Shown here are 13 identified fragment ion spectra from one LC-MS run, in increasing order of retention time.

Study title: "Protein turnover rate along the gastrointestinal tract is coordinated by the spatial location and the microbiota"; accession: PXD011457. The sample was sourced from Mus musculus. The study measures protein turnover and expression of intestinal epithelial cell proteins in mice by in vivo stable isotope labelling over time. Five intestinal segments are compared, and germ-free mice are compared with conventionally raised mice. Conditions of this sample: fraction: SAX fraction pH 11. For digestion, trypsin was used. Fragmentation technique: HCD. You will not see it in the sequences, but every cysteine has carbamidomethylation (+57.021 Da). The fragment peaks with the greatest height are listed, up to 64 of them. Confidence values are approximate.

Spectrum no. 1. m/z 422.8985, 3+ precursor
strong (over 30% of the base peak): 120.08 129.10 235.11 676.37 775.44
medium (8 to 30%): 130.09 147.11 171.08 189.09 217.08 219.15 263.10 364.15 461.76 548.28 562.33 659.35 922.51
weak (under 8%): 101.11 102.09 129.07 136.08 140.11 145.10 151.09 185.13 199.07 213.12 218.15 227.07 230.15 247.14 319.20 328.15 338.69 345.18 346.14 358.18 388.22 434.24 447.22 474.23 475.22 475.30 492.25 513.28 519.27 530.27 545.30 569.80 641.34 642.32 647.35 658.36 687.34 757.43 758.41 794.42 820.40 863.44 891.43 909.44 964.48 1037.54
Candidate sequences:
#1 KTDFVNSRTAK | 99%
PTMs: none; Calculated mass: 1265.6728 Da; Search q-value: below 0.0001; Protein match: Plakophilin-2 (Pkp2, Q9CQ73); Residues: 778-788; Stretches of unproven order: none
Assignments: 101.11: a1 | 120.08: immonium F | 129.10: y1-H2O | 130.09: y1-NH3 | 147.11: y1 | 189.09: TD-CO internal | 199.07: TD-H2O internal | 213.12: b2-NH3 | 217.08: TD internal | 218.15: y2 | 219.15: FV-CO internal | 230.15: b2 | 235.11: DF-CO internal | 247.14: FV internal | 263.10: DF internal | 319.20: y3 | 328.15: b3-NH3 | 338.69: y6²⁺ | 345.18: b3 | 346.14: TDF-H2O internal | 358.18: NSR internal | 364.15: TDF internal | 388.22: y7²⁺ | 461.76: y8²⁺ | 474.23: b4-H2O | 475.22: b4-NH3 | 475.30: y4 | 492.25: b4 | 519.27: y9²⁺ | 545.30: y5-NH3 | 562.33: y5 | 569.80: y10²⁺ | 658.36: y6-H2O | 659.35: y6-NH3 | 676.37: y6 | 687.34: b6-H2O | 757.43: y7-H2O | 758.41: y7-NH3 | 775.44: y7 | 922.51: y8 | 1037.54: y9

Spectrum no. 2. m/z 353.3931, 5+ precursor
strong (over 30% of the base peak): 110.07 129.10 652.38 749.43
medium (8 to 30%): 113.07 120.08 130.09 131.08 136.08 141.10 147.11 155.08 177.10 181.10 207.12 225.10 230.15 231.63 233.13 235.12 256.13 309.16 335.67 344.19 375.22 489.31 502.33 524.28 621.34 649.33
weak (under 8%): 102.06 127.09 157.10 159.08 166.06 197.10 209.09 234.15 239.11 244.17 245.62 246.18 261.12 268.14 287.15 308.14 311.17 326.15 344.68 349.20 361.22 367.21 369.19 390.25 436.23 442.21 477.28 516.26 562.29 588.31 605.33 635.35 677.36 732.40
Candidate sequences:
#1 APGTPHSHTKPYVRSK | 90%
PTMs: none; Calculated mass: 1761.9275 Da; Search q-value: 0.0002; Protein match: Large ribosomal subunit protein eL18 (Rpl18, P35980); Residues: 155-170; Stretches of unproven order: A1-K10
Assignments: 110.07: immonium H | 129.10: y1-H2O | 130.09: y1-NH3 | 136.08: immonium Y | 141.10: a2 | 147.11: y1 | 234.15: y2 | 256.13: PGT internal | 308.14: SHT-H2O internal | 309.16: b4-H2O | 326.15: SHT internal | 349.20: HTK-H2O internal | 367.21: HTK internal | 375.22: y6²⁺ | 390.25: y3 | 489.31: y4 | 635.35: y5-NH3 | 652.38: y5 | 732.40: y6-NH3 | 749.43: y6

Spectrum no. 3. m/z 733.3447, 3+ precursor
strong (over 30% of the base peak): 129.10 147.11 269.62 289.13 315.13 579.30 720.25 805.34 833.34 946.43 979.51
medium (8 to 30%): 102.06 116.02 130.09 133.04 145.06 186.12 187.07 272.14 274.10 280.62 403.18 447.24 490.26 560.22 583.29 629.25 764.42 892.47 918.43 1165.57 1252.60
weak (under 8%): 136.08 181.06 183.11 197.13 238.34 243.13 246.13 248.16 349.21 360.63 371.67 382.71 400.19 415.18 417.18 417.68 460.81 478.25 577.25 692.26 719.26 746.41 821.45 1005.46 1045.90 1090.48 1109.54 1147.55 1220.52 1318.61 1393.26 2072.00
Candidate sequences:
#1 RDQCCIISGESGAGKTETTK | 99%
PTMs: only the fixed ones; Calculated mass: 2197.0103 Da; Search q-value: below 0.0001; Protein match: Unconventional myosin-VIIb (Myo7b, Q99MZ6); Residues: 150-169; Stretches of unproven order: R1-D2, G12-A13, G14-K15
Assignments: 102.06: immonium E | 129.10: y1-H2O | 130.09: y1-NH3 | 133.04: immonium C(cam) | 145.06: SG internal | 147.11: y1 | 186.12: GK internal | 187.07: GE internal | 248.16: y2 | 272.14: b2 | 274.10: SGE internal | 280.62: b4²⁺ | 349.21: y3 | 360.63: b5²⁺ | 382.71: y7²⁺ | 400.19: b3 | 417.18: b6²⁺ | 478.25: y4 | 490.26: y10²⁺ | 560.22: b4 | 579.30: y5 | 583.29: y12²⁺ | 692.26: a5 | 720.25: b5 | 764.42: y7 | 805.34: a6 | 833.34: b6 | 892.47: y9 | 918.43: a7 | 946.43: b7 | 979.51: y10 | 1090.48: b9 | 1147.55: y12-H2O | 1165.57: y12 | 1252.60: y13

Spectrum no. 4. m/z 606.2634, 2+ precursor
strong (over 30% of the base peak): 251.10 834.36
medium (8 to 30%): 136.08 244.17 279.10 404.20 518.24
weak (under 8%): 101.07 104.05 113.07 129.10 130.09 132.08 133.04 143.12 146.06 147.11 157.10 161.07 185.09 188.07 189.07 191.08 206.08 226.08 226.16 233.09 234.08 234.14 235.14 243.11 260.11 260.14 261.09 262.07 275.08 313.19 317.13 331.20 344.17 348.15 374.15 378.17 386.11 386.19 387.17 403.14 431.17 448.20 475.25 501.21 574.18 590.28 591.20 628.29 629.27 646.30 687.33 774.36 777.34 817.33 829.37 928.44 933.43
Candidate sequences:
#1 DYVGMQNCPK | 99%
PTMs: only the fixed ones; Calculated mass: 1210.5111 Da; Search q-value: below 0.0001; Protein match: Polypeptide N-acetylgalactosaminyltransferase 4 (Galnt4, O08832); Residues: 511-520; Stretches of unproven order: D1-Y2
Assignments: 101.07: immonium Q | 104.05: immonium M | 129.10: y1-H2O | 130.09: y1-NH3 | 133.04: immonium C(cam) | 136.08: immonium Y | 147.11: y1 | 157.10: VG internal | 161.07: GM-CO internal | 189.07: GM internal | 226.16: y2-H2O | 243.11: QN internal | 244.17: y2 | 251.10: a2 | 260.11: MQ internal | 261.09: b2-H2O | 275.08: NC internal | 279.10: b2 | 317.13: GMQ internal | 374.15: MQN internal | 378.17: b3 | 386.19: y3-H2O | 387.17: y3-NH3 | 403.14: QNC internal | 404.20: y3 | 431.17: GMQN internal | 501.21: y4-NH3 | 518.24: y4 | 629.27: y5-NH3 | 646.30: y5 | 777.34: y6 | 817.33: y7-NH3 | 834.36: y7 | 933.43: y8

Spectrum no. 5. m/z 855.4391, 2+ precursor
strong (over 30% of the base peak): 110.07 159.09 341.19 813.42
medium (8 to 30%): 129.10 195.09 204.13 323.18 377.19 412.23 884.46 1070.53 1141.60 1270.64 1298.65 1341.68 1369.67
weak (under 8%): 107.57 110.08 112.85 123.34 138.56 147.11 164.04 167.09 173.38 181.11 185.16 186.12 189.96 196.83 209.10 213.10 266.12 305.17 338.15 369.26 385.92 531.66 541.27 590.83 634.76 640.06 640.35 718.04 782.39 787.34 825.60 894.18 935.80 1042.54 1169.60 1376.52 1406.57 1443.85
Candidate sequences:
#1 IVRASNGDAWVEAHGK | 99%
PTMs: none; Calculated mass: 1708.8645 Da; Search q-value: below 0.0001; Protein match: Stress-70 protein, mitochondrial (Hspa9, P38647); Residues: 144-159; Stretches of unproven order: I1-R3, A4-D8
Assignments: 110.07: immonium H | 129.10: y1-H2O | 147.11: y1 | 159.09: immonium W | 167.09: HG-CO internal | 181.11: AH-CO internal | 185.16: a2 | 186.12: y2-H2O | 195.09: HG internal | 204.13: y2 | 209.10: AH internal | 266.12: AHG internal | 323.18: y3-H2O | 338.15: EAH internal | 341.19: y3 | 369.26: b3 | 412.23: y4 | 541.27: y5 | 640.35: y6 | 782.39: b15²⁺ | 813.42: b8 | 884.46: b9 | 1042.54: a10 | 1070.53: b10 | 1141.60: a11 | 1169.60: b11 | 1298.65: b12 | 1341.68: a13 | 1369.67: b13

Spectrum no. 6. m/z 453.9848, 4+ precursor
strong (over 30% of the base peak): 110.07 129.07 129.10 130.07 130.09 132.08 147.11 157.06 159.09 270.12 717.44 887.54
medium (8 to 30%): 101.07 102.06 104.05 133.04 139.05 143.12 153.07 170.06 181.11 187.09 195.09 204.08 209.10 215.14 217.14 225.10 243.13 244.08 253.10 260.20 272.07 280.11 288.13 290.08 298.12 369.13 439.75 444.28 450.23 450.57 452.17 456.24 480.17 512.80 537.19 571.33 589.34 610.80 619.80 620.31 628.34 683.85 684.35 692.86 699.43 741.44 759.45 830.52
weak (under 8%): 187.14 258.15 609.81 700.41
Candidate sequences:
#1 EWIECAHGIGGTRAKK | 90%
PTMs: only the fixed ones; Calculated mass: 1811.9101 Da; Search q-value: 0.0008; Protein match: NADH dehydrogenase [ubiquinone] iron-sulfur protein 5 (Ndufs5, Q99LY9); Residues: 39-54; Stretches of unproven order: E1-I3, C5-A6, G10-K15
Assignments: 102.06: a1 | 110.07: immonium H | 129.10: y1-H2O | 130.09: y1-NH3 | 133.04: immonium C(cam) | 147.11: y1 | 159.09: immonium W | 288.13: a2 | 298.12: b2-H2O | 369.13: CAH internal | 444.28: y9²⁺ | 512.80: y10²⁺ | 628.34: y12²⁺ | 683.85: y13-H2O²⁺ | 684.35: y13-NH3²⁺ | 692.86: y13²⁺ | 699.43: y7-H2O | 700.41: y7-NH3 | 717.44: y7 | 830.52: y8 | 887.54: y9

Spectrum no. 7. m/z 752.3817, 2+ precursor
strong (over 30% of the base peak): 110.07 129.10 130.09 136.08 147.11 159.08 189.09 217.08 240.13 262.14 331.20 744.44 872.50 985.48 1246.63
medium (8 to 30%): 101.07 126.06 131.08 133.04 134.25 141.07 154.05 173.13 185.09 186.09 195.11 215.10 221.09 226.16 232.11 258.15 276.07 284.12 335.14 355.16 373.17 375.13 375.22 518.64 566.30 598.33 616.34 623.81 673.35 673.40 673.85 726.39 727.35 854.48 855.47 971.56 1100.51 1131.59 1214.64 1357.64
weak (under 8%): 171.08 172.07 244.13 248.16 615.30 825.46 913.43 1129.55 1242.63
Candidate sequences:
#1 GTVDCVQARAALDK | 99%
PTMs: only the fixed ones; Calculated mass: 1502.7511 Da; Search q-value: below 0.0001; Protein match: Programmed cell death protein 4 (Pdcd4, Q61823); Residues: 284-297; Stretches of unproven order: G1-T2, R9-A11
Assignments: 101.07: immonium Q | 129.10: y1-H2O | 130.09: y1-NH3 | 131.08: a2 | 133.04: immonium C(cam) | 141.07: b2-H2O | 147.11: y1 | 159.08: b2 | 215.10: VD internal | 240.13: b3-H2O | 244.13: y2-H2O | 258.15: b3 | 262.14: y2 | 276.07: DC internal | 355.16: b4-H2O | 373.17: b4 | 375.13: VDC internal | 375.22: y3 | 566.30: y10²⁺ | 615.30: y11-NH3²⁺ | 623.81: y11²⁺ | 673.35: y12²⁺ | 673.40: y6 | 744.44: y7 | 854.48: y8-H2O | 855.47: y8-NH3 | 872.50: y8 | 971.56: y9 | 1129.55: b11 | 1131.59: y10 | 1214.64: a12 | 1242.63: b12 | 1246.63: y11

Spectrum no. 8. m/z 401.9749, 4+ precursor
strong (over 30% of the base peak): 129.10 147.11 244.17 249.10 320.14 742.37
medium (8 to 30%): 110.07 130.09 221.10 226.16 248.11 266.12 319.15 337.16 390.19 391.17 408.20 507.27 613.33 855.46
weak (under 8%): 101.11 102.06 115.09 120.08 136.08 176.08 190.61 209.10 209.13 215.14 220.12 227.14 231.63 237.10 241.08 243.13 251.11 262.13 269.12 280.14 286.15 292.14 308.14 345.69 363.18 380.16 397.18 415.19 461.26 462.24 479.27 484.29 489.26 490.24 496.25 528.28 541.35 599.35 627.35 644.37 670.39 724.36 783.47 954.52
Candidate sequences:
#1 QHAAVLEERVLDPK | 90%
PTMs: none; Calculated mass: 1603.8682 Da; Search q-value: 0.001; Protein match: Bifunctional 3'-phosphoadenosine 5'-phosphosulfate synthase 2 (Papss2, O88428); Residues: 467-480; Stretches of unproven order: Q1-H2, L6-D12
Assignments: 101.11: immonium K | 102.06: immonium E | 110.07: immonium H | 129.10: y1-H2O | 130.09: y1-NH3 | 147.11: y1 | 209.10: HA internal | 215.14: LE-CO internal | 226.16: y2-H2O | 227.14: y2-NH3 | 243.13: LE internal | 244.17: y2 | 248.11: b2-H2O | 249.10: b2-NH3 | 266.12: b2 | 280.14: HAA internal | 286.15: ER internal | 319.15: b3-H2O | 320.14: b3-NH3 | 337.16: b3 | 390.19: b4-H2O | 391.17: b4-NH3 | 397.18: EER-H2O internal | 408.20: b4 | 415.19: EER internal | 479.27: a5 | 484.29: RVLD internal | 489.26: b5-H2O | 490.24: b5-NH3 | 507.27: b5 | 528.28: LEER internal | 599.35: y10²⁺ | 670.39: y12²⁺

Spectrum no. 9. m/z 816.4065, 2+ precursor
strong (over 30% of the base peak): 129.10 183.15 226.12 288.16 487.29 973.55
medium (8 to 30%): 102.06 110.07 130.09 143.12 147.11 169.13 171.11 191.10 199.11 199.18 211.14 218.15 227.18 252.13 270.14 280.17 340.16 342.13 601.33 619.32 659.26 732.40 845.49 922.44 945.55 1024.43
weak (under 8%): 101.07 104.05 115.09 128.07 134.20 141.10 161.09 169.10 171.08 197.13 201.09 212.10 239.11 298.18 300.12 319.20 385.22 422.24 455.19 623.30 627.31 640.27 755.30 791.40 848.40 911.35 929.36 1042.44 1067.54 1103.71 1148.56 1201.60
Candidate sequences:
#1 AVEYRLIQPNQDGE | 90%
PTMs: none; Calculated mass: 1630.7951 Da; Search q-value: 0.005; Protein match: Protein unc-45 homolog A (Unc45a, Q99KD5); Residues: 931-944; Stretches of unproven order: A1-V2, E3-R5, P9-E14
Assignments: 101.07: immonium Q | 102.06: immonium E | 143.12: a2 | 171.11: b2 | 619.32: b5 | 659.26: y6 | 732.40: b6 | 845.49: b7 | 945.55: a8 | 973.55: b8

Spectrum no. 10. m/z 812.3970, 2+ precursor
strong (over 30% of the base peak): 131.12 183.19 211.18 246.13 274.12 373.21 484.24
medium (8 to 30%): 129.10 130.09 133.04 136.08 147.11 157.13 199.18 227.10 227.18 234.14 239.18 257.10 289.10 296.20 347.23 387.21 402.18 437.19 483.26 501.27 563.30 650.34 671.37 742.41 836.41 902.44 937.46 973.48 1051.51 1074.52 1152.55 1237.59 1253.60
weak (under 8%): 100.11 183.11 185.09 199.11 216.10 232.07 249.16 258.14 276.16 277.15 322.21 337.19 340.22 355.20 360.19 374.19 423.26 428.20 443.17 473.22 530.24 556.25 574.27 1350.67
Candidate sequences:
#1 LCLYTACAGIQPEK | 99%
PTMs: only the fixed ones; Calculated mass: 1622.7796 Da; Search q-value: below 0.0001; Protein match: NAD-dependent malic enzyme, mitochondrial (Me2, Q99KE1); Residues: 184-197; Stretches of unproven order: L1-C2, G9-I10
Assignments: 129.10: y1-H2O | 130.09: y1-NH3 | 133.04: immonium C(cam) | 136.08: immonium Y | 147.11: y1 | 199.11: PE-CO internal | 227.10: PE internal | 232.07: AC internal | 246.13: a2 | 249.16: LY-CO internal | 258.14: y2-H2O | 274.12: b2 | 276.16: y2 | 277.15: LY internal | 289.10: CAG internal | 355.20: y3-H2O | 373.21: y3 | 387.21: b3 | 402.18: CAGI internal | 437.19: CLY internal | 483.26: y4-H2O | 484.24: y4-NH3 | 501.27: y4 | 671.37: y6 | 742.41: y7 | 902.44: y8 | 973.48: y9 | 1074.52: y10 | 1237.59: y11 | 1350.67: y12

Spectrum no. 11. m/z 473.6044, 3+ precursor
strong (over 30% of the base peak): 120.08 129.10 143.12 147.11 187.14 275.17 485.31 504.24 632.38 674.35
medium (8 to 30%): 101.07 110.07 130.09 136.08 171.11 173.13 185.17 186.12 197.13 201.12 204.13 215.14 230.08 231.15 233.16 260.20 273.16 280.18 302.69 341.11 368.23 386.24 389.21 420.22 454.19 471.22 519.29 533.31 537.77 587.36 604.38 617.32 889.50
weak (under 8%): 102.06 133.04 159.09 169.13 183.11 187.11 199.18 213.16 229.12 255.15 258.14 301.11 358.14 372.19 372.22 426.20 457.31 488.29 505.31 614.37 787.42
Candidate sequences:
#1 SGKLVFLGLDNAGK | 99%
PTMs: none; Calculated mass: 1417.7929 Da; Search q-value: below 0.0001; Stretches of unproven order: S1-K3
Assignments: 120.08: immonium F | 129.10: y1-H2O | 130.09: y1-NH3 | 143.12: LG-CO internal | 147.11: y1 | 171.11: LG internal | 185.17: LV-CO internal | 186.12: y2-H2O | 187.11: y2-NH3 | 201.12: LD-CO internal | 204.13: y2 | 213.16: LV internal | 229.12: LD internal | 230.08: DN internal | 255.15: b3-H2O | 258.14: y3-NH3 | 273.16: b3 | 275.17: y3 | 301.11: DNA internal | 358.14: DNAG internal | 368.23: b4-H2O | 372.19: y4-NH3 | 386.24: b4 | 389.21: y4 | 457.31: a5 | 485.31: b5 | 504.24: y5 | 604.38: a6 | 614.37: b6-H2O | 617.32: y6 | 632.38: b6 | 674.35: y7 | 787.42: y8

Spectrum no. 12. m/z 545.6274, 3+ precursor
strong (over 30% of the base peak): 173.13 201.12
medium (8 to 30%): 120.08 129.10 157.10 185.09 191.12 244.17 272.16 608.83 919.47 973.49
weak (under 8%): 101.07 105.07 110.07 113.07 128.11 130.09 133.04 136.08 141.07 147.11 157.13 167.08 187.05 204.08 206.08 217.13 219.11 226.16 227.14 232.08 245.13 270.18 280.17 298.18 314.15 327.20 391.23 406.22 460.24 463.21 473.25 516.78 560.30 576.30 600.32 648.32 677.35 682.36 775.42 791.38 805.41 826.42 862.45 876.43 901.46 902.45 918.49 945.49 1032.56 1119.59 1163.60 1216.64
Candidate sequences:
#1 SIAFPSIGSGRNGFPK | 99%
PTMs: none; Calculated mass: 1633.8576 Da; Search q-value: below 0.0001; Protein match: Core histone macro-H2A.1 (Macroh2a1, Q9QZQ8); Residues: 305-320; Stretches of unproven order: S1-I2, G10-G13
Assignments: 120.08: immonium F | 129.10: y1-H2O | 130.09: y1-NH3 | 147.11: y1 | 157.10: PS-CO internal | 167.08: PS-H2O internal | 173.13: a2 | 185.09: PS internal | 191.12: AF-CO internal | 201.12: b2 | 217.13: FP-CO internal | 219.11: AF internal | 226.16: y2-H2O | 227.14: y2-NH3 | 244.17: y2 | 245.13: FP internal | 272.16: b3 | 280.17: PSI-H2O internal | 298.18: PSI internal | 391.23: y3 | 460.24: y9²⁺ | 516.78: y10²⁺ | 560.30: y11²⁺ | 600.32: y12-NH3²⁺ | 608.83: y12²⁺ | 682.36: y13²⁺ | 775.42: y7 | 862.45: y8 | 901.46: y9-H2O | 902.45: y9-NH3 | 919.47: y9 | 1032.56: y10 | 1119.59: y11 | 1216.64: y12

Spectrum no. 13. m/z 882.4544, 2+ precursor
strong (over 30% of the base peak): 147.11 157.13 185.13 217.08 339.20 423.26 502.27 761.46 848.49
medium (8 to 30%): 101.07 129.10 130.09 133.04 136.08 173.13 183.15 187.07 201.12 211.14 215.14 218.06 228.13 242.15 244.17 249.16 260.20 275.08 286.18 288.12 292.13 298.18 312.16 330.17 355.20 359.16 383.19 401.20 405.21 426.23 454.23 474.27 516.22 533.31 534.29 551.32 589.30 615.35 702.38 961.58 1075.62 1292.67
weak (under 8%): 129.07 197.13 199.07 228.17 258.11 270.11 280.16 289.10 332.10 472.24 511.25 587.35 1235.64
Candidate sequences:
#1 ALTDAGCNLSPLQYIK | 99%
PTMs: only the fixed ones; Calculated mass: 1762.8924 Da; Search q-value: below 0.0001; Protein match: Sec1 family domain-containing protein 1 (Scfd1, Q8BRF7); Residues: 476-491; Stretches of unproven order: A1-L2, P11-L12
Assignments: 101.07: immonium Q | 129.07: AG internal | 129.10: y1-H2O | 130.09: y1-NH3 | 133.04: immonium C(cam) | 136.08: immonium Y | 147.11: y1 | 157.13: a2 | 173.13: LS-CO internal | 183.15: PL-CO internal | 185.13: b2 | 187.07: DA internal | 197.13: LT-H2O internal | 199.07: TD-H2O internal | 201.12: LS internal | 211.14: PL internal | 215.14: LT internal | 217.08: TD internal | 218.06: GC internal | 228.13: NL internal | 242.15: LQ internal | 260.20: y2 | 270.11: TDA-H2O internal | 275.08: CN internal | 280.16: LSP-H2O internal | 286.18: b3 | 288.12: TDA internal | 289.10: AGC internal | 292.13: QY internal | 298.18: LSP internal | 312.16: LTD-H2O internal | 330.17: LTD internal | 332.10: GCN internal | 339.20: PLQ internal | 383.19: b4-H2O | 401.20: b4 | 405.21: LQY internal | 423.26: y3 | 426.23: SPLQ internal | 454.23: b5-H2O | 472.24: b5 | 502.27: PLQY internal | 511.25: b6-H2O | 533.31: y4-H2O | 534.29: y4-NH3 | 551.32: y4 | 615.35: PLQYI internal | 761.46: y6 | 848.49: y7 | 961.58: y8 | 1075.62: y9 | 1235.64: y10 | 1292.67: y11